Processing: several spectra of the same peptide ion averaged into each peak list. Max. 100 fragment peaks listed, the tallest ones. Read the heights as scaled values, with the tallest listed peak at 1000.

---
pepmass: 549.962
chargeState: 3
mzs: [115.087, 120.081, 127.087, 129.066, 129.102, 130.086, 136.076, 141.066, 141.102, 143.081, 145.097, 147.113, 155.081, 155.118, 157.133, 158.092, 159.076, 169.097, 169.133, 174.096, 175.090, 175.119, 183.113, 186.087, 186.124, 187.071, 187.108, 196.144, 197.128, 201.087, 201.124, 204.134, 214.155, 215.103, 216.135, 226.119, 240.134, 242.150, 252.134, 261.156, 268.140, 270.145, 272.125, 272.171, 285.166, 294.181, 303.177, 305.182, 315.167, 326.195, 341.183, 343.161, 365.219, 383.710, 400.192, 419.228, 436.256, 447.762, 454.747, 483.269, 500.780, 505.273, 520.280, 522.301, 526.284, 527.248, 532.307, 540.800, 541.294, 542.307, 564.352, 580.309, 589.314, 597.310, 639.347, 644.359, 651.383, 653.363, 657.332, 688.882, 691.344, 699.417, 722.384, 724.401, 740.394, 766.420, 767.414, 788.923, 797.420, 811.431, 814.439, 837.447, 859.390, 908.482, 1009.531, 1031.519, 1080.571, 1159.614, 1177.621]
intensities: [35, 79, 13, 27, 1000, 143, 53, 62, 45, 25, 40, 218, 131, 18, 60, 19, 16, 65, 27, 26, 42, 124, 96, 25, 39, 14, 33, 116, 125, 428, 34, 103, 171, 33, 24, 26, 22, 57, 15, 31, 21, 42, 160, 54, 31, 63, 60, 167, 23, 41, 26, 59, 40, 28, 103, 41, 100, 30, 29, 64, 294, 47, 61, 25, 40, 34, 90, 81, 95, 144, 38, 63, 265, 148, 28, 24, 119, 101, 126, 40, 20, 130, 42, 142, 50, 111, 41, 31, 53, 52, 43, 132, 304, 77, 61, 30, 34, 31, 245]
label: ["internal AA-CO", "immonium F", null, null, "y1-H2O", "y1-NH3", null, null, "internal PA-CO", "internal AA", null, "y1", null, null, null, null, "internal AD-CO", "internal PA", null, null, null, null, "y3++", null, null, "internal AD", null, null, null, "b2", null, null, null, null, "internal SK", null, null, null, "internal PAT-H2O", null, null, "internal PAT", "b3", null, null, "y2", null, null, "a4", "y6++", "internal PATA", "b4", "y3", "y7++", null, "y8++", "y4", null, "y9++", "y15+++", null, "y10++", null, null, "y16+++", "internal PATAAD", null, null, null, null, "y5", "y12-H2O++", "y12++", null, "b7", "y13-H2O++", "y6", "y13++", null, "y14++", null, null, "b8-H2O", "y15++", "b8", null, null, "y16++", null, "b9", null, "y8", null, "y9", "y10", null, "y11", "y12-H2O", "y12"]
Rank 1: AEAAKPATAADSKAAFK (prob. 99%)
Modifications: none
Elemental formula: C72H118N20O24
Matched intensity: 55%
Organism: Escherichia coli

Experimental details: The sample was prepared from Escherichia coli. Ion dissociation was performed by HCD.